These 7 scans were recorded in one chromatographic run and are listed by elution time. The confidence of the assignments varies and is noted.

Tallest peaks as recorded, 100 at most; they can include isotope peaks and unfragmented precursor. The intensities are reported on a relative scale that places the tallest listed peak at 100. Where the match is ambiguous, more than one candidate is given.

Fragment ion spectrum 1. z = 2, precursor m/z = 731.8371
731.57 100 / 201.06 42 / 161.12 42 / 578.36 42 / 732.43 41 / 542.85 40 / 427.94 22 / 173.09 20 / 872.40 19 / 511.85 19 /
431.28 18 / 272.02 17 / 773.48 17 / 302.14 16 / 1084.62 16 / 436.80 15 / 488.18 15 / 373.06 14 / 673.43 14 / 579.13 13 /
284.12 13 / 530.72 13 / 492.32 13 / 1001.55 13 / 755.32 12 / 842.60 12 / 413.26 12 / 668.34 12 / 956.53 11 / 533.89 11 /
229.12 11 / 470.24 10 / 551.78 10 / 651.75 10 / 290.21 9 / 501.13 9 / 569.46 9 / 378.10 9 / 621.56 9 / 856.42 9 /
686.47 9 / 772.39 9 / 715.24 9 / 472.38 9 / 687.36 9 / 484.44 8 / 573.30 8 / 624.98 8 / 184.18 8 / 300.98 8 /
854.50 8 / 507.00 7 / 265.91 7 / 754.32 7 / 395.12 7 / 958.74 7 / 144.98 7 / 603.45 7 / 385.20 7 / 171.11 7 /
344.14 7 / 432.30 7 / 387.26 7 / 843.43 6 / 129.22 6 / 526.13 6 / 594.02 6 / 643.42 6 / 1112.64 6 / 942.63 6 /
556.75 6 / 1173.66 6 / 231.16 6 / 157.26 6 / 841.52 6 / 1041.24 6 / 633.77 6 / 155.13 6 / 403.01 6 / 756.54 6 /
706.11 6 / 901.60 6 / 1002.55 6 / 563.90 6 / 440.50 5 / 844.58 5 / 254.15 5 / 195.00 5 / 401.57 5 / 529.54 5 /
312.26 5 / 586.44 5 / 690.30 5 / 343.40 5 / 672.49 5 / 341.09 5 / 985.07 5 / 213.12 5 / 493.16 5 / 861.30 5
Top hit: (+43.01)-GKDSGPTSVETAEAA
Probability correct: 75%
Competing matches: GK(+43.01)DSGPTSVETAEAA (prob. 5%)
What each peak is, assuming the first:
161.12	y2+
201.06	a2+
229.12	b2+
290.21	y3+
344.14	b3+
413.26	b4-H2O+
431.28	b4+
432.30	b4+ isotope
436.80	b9++
470.24	b5-H2O+
488.18	b5+
573.30	y6-H2O+
668.34	b7-H2O+
686.47	b7+
690.30	y7+
755.32	b8-H2O+
773.48	b8+
854.50	b9-H2O+
872.40	b9+
1001.55	b10+
1002.55	b10+ isotope
1084.62	b11-H2O+
1173.66	b12+

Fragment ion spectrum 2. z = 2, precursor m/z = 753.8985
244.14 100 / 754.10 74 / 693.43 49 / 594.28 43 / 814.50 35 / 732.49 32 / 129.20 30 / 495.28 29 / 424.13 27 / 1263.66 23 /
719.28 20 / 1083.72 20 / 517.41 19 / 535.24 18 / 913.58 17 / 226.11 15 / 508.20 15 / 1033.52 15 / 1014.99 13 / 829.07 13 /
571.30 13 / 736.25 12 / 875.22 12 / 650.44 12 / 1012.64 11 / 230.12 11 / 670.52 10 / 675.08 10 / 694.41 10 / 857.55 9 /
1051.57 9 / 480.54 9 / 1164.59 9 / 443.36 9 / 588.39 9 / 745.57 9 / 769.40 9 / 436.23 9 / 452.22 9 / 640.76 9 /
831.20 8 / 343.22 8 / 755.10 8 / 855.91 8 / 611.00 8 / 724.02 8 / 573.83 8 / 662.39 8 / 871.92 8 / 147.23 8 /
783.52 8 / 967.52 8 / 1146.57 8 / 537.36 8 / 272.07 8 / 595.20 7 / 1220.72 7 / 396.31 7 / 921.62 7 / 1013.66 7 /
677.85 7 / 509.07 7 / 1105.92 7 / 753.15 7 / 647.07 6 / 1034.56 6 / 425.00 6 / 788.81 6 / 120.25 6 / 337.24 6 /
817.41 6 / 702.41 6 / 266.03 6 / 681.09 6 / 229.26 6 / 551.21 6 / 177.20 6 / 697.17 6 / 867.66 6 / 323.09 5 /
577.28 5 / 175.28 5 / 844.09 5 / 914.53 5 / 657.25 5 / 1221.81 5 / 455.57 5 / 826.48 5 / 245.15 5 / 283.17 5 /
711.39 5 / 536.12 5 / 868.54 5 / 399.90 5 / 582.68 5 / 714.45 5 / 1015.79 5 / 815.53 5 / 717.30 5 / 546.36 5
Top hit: (+43.01)-DAGHAVVPSSSLVPK
Probability correct: 75%
Competing matches: none
What each peak is:
129.20	y1-H2O+
147.23	y1+
226.11	y2-H2O+
230.12	b2+
244.14	y2+
343.22	y3+
424.13	b4+
425.00	b4+ isotope
495.28	b5+
594.28	b6+
595.20	b6+ isotope
611.00	y12++
675.08	y14++
693.43	b7+
694.41	b7+ isotope
814.50	y8+
815.53	y8+ isotope
913.58	y9+
914.53	y9+ isotope
1012.64	y10+
1013.66	y10+ isotope
1033.52	b11-H2O+
1034.56	b11-H2O+ isotope
1051.57	b11+
1083.72	y11+
1146.57	b12-H2O+
1164.59	b12+
1220.72	y12+
1221.81	y12+ isotope
1263.66	b13+

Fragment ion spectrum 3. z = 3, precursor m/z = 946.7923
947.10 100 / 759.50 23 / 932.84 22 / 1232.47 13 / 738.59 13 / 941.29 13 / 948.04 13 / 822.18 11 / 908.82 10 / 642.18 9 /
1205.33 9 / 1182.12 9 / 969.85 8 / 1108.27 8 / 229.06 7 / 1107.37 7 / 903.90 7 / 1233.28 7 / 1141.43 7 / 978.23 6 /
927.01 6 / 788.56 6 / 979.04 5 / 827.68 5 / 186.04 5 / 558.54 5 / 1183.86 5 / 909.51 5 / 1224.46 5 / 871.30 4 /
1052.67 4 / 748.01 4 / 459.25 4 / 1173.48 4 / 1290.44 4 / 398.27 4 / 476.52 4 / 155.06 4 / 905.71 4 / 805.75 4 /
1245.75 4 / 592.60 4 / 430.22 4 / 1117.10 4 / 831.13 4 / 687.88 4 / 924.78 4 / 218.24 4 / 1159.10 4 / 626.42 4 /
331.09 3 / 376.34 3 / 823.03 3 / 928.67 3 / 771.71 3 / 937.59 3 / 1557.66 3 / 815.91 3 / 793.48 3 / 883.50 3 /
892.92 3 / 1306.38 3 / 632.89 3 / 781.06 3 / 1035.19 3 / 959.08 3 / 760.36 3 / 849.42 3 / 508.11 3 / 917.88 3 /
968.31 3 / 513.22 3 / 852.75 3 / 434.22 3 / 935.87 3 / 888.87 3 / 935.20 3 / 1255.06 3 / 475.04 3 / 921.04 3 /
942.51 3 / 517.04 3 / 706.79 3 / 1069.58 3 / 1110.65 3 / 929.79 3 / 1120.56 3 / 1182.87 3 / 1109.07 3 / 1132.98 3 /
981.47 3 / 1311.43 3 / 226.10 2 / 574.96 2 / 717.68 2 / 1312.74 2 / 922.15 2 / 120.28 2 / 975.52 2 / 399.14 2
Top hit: (+43.01)-ANFTMQFDHYEEVPRGEADKVIAK
Probability correct: 70%
Competing matches: none
What each peak is:
120.28	Imm-F
218.24	y2+
229.06	b2+
331.09	y3+
376.34	b3+
430.22	y4+
459.25	b4-H2O+
558.54	y5+
642.18	y12++
706.79	y13++
822.18	y21+++
852.75	y15++
883.50	b7+
908.82	y23+++
921.04	y16++
969.85	y17-H2O++ or y17-NH3++
981.47	b8-NH3+
1069.58	y10-NH3+
1183.86	y11+
1205.33	b20++
1232.47	y21++
1245.75	b21-H2O++
1255.06	b21++
1311.43	b22++

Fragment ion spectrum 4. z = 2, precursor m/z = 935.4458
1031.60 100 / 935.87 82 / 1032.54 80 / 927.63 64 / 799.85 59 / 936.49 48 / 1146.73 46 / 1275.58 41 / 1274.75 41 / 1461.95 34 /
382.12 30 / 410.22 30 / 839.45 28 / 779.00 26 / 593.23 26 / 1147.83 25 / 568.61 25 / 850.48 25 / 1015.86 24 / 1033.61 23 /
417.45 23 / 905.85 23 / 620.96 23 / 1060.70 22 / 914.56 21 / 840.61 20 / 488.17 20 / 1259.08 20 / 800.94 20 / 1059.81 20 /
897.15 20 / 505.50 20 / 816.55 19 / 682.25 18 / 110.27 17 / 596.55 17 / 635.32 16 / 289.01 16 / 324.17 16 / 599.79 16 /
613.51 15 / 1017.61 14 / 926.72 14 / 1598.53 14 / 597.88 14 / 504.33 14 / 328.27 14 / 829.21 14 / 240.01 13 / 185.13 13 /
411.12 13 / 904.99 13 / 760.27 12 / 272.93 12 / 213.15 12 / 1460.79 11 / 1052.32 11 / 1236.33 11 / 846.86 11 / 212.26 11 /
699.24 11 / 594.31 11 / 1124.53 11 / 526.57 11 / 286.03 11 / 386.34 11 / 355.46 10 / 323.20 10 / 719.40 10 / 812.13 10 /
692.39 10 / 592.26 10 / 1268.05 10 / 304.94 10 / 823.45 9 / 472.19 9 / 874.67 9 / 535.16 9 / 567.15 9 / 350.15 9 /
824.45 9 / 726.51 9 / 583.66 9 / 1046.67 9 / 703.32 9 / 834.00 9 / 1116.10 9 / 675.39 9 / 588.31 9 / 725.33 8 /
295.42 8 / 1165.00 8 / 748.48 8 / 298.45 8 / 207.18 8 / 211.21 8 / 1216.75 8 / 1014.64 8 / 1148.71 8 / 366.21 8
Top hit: (+43.01)-QTHWQDPWLFAQNR
Probability correct: 80%
Competing matches: none
What each peak is:
110.27	Imm-H
382.12	a3+
410.22	b3+
417.45	y3+
635.32	y5+
748.48	y6+
799.85	y12++
839.45	b6+
926.72	parent-H2O++
1014.64	y8-NH3+
1031.60	y8+
1032.54	y8+ isotope
1146.73	y9+
1147.83	y9+ isotope
1274.75	y10+
1460.79	y11+

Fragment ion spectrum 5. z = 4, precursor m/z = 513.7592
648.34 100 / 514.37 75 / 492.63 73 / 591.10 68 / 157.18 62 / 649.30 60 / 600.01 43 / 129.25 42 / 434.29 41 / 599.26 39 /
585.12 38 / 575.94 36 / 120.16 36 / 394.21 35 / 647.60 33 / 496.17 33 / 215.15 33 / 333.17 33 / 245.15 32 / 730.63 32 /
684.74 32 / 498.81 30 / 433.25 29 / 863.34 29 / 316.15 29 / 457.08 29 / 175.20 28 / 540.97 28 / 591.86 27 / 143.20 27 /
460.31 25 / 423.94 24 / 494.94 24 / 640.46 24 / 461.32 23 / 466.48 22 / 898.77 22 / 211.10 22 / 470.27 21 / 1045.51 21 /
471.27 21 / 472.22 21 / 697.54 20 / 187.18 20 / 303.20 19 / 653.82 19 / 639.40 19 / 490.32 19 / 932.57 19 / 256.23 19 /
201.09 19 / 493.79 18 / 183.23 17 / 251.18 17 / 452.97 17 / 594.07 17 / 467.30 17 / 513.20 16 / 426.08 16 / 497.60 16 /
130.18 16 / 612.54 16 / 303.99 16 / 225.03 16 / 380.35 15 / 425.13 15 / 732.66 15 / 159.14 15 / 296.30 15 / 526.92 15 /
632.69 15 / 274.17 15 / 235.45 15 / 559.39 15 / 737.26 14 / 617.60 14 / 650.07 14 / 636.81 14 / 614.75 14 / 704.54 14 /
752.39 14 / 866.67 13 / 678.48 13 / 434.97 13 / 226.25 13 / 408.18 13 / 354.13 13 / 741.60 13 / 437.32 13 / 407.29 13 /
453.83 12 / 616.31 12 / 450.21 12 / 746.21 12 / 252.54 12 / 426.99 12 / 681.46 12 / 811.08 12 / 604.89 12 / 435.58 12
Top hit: VGVADEIWHLGDFAAHASR via the M+1 peak
Probability correct: 99%
Competing matches: none
What each peak is:
120.16	Imm-F
129.25	a2+
157.18	b2+
159.14	Imm-W
175.20	y1+
256.23	b3+
333.17	y3+
466.48	y9++
470.27	y4+
575.94	y15+++
612.54	y6+
684.74	y12++
898.77	y16++

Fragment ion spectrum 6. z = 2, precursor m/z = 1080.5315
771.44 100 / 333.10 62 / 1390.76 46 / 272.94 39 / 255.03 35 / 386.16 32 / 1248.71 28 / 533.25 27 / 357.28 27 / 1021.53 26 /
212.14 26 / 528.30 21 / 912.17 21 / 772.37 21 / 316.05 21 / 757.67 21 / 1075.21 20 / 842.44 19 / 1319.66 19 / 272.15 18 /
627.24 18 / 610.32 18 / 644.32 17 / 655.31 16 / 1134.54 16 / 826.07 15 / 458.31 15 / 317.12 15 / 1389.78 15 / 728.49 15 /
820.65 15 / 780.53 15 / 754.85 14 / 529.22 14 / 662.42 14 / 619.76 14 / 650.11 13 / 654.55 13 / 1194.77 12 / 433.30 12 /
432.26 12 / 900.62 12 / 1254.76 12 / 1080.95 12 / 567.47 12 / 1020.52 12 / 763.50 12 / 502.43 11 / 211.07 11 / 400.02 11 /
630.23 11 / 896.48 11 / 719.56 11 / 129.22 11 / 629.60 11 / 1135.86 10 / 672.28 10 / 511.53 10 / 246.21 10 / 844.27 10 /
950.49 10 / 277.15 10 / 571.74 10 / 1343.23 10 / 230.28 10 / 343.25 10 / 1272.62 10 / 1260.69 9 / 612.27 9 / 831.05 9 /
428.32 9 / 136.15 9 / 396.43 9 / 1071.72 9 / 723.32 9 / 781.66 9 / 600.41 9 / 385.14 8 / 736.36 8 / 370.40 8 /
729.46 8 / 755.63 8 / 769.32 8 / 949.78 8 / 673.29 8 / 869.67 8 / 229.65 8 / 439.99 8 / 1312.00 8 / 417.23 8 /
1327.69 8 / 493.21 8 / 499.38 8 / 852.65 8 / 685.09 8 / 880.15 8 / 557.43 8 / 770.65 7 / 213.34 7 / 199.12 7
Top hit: (+43.01)-TQLDGNVAALNAETGETVWK
Probability correct: 85%
Competing matches: none
What each peak is:
255.03	b2-H2O+
272.94	b2+
333.10	y2+
386.16	b3+
432.26	y3+
533.25	y4+
644.32	a6+ or y5-H2O+
655.31	b6-NH3+
662.42	y5+
672.28	b6+
771.44	b7+
772.37	b7+ isotope
842.44	b8+
896.48	b9-NH3+
1020.52	y9+
1071.72	parent-H2O++
1134.54	y10+
1389.78	y13+

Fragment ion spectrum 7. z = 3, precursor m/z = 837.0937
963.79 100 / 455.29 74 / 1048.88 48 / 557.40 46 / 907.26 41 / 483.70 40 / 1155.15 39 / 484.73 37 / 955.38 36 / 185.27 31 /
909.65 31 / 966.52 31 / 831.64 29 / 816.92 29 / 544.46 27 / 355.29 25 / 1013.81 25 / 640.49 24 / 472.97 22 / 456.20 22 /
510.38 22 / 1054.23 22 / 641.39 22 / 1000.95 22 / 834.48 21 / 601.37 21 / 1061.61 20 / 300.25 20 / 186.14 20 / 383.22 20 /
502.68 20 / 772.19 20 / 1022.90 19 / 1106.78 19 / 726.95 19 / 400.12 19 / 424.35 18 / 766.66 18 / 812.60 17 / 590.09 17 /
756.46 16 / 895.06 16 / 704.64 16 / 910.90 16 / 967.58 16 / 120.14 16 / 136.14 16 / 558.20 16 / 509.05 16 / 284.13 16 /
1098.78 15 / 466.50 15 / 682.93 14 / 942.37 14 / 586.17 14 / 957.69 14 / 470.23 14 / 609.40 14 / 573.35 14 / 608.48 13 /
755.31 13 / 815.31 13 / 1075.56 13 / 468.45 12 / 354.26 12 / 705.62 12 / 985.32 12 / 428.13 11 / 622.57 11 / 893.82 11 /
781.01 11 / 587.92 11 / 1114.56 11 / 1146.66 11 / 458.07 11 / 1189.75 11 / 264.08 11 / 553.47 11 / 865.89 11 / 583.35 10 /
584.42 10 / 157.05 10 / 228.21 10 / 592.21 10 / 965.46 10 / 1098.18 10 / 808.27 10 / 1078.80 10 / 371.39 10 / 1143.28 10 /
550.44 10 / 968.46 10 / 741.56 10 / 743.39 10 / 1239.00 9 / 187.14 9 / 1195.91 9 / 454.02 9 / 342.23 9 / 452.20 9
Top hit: (+43.01)-ASPDAVIFRPSLVFGPGDGFFNR
Probability correct: 80%
Competing matches: none
What each peak is:
120.14	Imm-F
455.29	y8++
557.40	y10++
583.35	y4+
640.49	y5+
755.31	y6+ or y14++
812.60	y7+
907.26	y16++
909.65	y8+
963.79	y17++
966.52	y9+
967.58	y9+ isotope
1048.88	y19++

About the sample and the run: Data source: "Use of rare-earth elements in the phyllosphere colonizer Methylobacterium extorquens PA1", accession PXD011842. Taxonomy: Methylorubrum extorquens PA1. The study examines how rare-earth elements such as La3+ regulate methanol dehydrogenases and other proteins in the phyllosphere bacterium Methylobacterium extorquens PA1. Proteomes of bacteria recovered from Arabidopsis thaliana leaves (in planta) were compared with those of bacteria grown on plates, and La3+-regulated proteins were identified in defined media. Experimental condition: strain: PA1; material: bacterial cells. Digestion enzyme: trypsin. For these measurements the instrument was Orbitrap Fusion and fragmentation was done by HCD. Expect fragment mass errors of up to 0.5 m/z.